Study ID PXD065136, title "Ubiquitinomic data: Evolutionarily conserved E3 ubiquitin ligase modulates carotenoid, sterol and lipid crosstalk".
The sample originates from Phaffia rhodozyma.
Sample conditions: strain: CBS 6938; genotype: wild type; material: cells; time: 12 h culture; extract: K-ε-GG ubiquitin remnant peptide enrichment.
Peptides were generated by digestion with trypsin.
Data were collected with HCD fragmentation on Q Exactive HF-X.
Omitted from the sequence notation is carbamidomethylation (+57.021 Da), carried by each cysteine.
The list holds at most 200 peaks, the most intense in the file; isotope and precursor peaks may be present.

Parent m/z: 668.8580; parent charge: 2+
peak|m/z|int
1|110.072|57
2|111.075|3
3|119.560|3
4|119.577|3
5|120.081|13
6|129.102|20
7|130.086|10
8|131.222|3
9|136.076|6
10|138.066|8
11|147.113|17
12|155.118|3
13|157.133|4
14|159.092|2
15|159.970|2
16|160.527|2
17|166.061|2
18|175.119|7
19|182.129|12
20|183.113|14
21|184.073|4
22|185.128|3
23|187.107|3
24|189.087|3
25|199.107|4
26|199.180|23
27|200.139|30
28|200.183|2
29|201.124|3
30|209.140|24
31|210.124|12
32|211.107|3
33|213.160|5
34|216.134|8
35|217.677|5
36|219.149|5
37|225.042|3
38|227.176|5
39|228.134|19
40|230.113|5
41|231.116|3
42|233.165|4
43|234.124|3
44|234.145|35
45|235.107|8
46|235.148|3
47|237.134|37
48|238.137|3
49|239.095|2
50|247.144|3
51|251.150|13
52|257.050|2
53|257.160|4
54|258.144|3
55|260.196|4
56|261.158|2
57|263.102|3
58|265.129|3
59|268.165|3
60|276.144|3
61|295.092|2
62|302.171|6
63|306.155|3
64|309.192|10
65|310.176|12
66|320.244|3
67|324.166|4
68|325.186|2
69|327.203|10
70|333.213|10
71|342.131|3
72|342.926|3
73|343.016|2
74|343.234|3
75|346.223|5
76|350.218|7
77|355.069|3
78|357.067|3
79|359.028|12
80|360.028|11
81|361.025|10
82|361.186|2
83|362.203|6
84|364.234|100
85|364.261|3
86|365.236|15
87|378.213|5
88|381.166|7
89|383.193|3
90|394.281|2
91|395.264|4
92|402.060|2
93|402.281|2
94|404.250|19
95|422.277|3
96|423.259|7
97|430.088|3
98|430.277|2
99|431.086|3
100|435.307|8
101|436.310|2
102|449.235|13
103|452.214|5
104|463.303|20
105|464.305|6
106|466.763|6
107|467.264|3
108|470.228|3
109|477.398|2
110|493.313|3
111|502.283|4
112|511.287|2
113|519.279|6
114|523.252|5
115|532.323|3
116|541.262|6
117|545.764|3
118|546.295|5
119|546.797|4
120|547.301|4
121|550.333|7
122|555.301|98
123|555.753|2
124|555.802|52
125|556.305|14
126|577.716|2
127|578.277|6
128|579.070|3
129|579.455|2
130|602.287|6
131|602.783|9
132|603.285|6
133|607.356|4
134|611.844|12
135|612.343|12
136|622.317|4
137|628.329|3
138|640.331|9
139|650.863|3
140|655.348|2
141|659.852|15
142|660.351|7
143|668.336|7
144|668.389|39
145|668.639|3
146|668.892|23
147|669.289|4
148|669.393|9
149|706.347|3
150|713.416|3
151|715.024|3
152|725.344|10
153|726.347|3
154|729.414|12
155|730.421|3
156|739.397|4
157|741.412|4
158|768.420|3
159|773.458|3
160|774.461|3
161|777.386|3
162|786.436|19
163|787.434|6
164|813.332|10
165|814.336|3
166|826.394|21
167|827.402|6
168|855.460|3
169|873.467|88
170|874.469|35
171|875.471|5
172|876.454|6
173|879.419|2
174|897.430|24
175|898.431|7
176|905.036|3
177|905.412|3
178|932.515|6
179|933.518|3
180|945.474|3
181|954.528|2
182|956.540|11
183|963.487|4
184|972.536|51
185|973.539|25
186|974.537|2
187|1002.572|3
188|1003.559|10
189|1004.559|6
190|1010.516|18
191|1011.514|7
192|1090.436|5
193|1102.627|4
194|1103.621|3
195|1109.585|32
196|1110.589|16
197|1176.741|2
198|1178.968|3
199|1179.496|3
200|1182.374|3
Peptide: QVVLATFESSQK
Reliability: 98%
Other possibilities: none
Elemental formula: C59H97N15O20; Monoisotopic mass: 1335.7034 Da; Intensity explained: 30%; Cleavages seen: 9 of 11; Protein match: Eukaryotic translation initiation factor 3 subunit B (PRT1, A0A0F7SQ31); Protein's organism: Phaffia rhodozyma; Neutral mass: 1335.701 Da; Residues the ladder does not order: Q1-V2, S10-Q11
Marked peaks:
120.081 imm. F
129.102 y1-H2O
130.086 y1-NH3
147.113 y1
200.139 a2
210.124 b2-H2O
211.107 b2-NH3
228.134 b2
257.160 y2-H2O
258.144 y2-NH3
309.192 b3-H2O
310.176 b3-NH3
327.203 b3
362.203 y3
422.277 b4-H2O
423.259 b4-NH3
449.235 y4
493.313 b5-H2O
546.295 y10-H2O++
546.797 y10-H2O++ iso1
547.301 y10-H2O++ iso2
555.301 y10++
555.802 y10++ iso1
556.305 y10++ iso2
578.277 y5
659.852 precursor-H2O++
660.351 precursor-H2O++ iso1
725.344 y6
726.347 y6 iso1
826.394 y7
827.402 y7 iso1
879.419 y8-H2O
897.430 y8
898.431 y8 iso1
1010.516 y9
1011.514 y9 iso1
1109.585 y10
1110.589 y10 iso1
Probable second peptide in the scan: ILHVSGPLDAVSK [z=2] - b2 227.176, y2 234.145, y3 333.213, b3 364.234, y4 404.250, b4 463.303, y5 519.279, b5 550.333, b6 607.356, y7 729.414, y8 786.436, y9 873.467, b9 932.515, y10 972.536, b10 1003.559, b11 1102.627